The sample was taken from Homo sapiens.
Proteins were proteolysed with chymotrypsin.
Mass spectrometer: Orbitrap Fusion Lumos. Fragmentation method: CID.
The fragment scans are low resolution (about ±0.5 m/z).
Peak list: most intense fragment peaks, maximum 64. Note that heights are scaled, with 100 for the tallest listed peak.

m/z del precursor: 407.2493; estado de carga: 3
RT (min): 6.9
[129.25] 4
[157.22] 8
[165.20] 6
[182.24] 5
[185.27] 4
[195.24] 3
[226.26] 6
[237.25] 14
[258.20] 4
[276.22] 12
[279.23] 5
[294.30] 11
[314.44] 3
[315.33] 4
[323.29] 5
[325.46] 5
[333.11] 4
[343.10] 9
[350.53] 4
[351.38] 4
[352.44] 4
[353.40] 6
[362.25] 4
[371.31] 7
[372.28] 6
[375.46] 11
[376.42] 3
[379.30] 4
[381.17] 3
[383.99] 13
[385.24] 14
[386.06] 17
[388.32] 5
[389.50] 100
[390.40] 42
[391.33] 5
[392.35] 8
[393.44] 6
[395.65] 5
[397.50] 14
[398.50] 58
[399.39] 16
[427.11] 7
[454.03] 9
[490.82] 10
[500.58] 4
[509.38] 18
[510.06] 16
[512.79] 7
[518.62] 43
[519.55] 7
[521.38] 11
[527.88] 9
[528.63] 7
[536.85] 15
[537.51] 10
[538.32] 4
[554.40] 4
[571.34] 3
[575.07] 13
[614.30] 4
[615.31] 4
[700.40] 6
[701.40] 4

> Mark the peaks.
y2: 294.30
y4: 521.38
y6(2+): 389.50
y7(2+): 454.03
y8(2+): 518.62
y9(2+): 575.07
b2: 185.27
b5: 571.34
b9(2+): 527.88
y2-H2O: 276.22
y8-H2O(2+): 509.38
a2: 157.22

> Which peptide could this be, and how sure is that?
ALEKEKVKKF, probability 99%

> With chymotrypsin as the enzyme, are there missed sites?
1 skipped, after L2.

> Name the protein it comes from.
DNA replication licensing factor MCM7 (MCM7, P33993), residues 7 to 16.

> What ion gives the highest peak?
The peak at m/z 389.50 is assigned to y6(2+), which represents the last 6 residues (EKVKKF), charge 2+.

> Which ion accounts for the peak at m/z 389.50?
For m/z 389.50, the assignment is y6(2+): the last 6 residues (EKVKKF), charge 2+.